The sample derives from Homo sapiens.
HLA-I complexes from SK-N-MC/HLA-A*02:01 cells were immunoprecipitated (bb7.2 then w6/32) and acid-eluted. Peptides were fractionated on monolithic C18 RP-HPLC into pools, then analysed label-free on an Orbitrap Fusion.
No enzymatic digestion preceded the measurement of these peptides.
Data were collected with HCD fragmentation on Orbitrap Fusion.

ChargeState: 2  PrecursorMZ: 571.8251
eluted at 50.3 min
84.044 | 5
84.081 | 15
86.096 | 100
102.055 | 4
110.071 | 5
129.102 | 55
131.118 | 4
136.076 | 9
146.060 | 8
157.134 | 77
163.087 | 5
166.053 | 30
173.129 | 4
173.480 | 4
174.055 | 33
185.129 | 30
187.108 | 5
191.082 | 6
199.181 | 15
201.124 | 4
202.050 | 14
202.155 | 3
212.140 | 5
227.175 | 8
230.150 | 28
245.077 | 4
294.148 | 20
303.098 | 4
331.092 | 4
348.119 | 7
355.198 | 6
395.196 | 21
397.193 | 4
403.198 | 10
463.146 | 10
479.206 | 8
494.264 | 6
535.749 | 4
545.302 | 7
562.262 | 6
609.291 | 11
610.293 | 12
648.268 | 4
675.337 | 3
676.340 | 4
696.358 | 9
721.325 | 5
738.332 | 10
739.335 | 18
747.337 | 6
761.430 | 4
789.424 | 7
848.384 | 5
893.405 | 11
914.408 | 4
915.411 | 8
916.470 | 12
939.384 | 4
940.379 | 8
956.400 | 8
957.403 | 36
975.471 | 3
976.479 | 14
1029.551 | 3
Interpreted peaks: {"545.302": "y6", "916.470": "y9 +EEI", "1029.551": "y10 +L", "227.175": "b2 +IL", "199.181": "a2", "84.044": "imm E-H2O", "84.081": "imm K-NH3", "86.096": "imm L/I", "102.055": "imm E"}
Sequence: ILEEIGGGQKV
Certainty: 90%
Monoisotopic mass: 1141.6343 Da
Error: +1.2 ppm
Cleavages seen: 3 of 10
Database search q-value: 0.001
Order not fixed by the main ion series: E3-I5, G6-V11